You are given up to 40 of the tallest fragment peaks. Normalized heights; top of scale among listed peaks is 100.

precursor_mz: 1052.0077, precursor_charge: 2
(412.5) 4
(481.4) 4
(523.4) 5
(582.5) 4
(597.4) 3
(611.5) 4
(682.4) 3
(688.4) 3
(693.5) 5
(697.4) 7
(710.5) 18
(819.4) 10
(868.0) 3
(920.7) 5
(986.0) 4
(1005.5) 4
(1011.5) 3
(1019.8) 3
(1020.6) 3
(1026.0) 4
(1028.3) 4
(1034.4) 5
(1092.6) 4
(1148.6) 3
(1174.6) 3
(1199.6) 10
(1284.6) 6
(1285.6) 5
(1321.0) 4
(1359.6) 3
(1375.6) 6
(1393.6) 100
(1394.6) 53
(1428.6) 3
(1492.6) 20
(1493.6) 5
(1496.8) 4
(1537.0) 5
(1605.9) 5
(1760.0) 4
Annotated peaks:
  819.4 y7
  1005.5 y9 +GE
  1092.6 y10 +S
  1393.6 y13 +PM[Oxidation]G
  697.4 y13++
  1492.6 y14 +V
  1605.9 y15 +I
  611.5 b6
  710.5 b7 +V
  1011.5 b10 +PM[Oxidation]G
  1284.6 b13 +SGE
  1496.8 b15 +PD
  1375.6 y13-H2O
  688.4 y13-H2O++
  481.4 b5-NH3
  693.5 b7-NH3
  682.4 a7
  1285.6 b13 13C
  1394.6 y13 13C
  1493.6 y14 13C
Ranking: {"AQGIQIVPM[Oxidation]GSGEPDFDTPK": "90%"}
Modifications: oxidation on M9
Chemical formula: C91H143N23O32S
Monoisotopic mass: 2101.9990 Da
Matched intensity: 77%
Cleavages seen: 7 of 19
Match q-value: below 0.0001

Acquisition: Organisms in this study: Bathymodiolus thermophilus and Bathymodiolus azoricus. The sample: material: gill tissue. For digestion, trypsin was used. Expect fragment mass errors of up to 0.5 m/z.